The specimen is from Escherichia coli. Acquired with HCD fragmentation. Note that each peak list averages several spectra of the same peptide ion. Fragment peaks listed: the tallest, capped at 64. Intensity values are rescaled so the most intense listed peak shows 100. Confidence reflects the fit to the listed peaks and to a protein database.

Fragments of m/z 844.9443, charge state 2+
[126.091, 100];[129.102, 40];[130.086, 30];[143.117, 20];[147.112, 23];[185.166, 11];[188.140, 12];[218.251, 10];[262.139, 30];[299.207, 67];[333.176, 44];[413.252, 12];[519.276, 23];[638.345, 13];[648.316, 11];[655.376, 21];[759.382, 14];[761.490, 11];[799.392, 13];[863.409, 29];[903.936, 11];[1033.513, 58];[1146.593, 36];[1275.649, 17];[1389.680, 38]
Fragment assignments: 129.10: y1-H2O, 130.09: y1-NH3, 147.11: y1, 262.14: y2, 333.18: y3, 519.28: y5, 648.32: y6, 863.41: y8, 1033.51: y10, 1146.59: y11, 1275.65: y12, 1389.68: y13
Best candidate: (+43.01)-KKNELGLSQESVADK
Confidence: 0.65
Other candidates: KK(+43.01)NELGLSQESVADK (0.20); K(+43.01)KNELGLSQESVADK (0.15)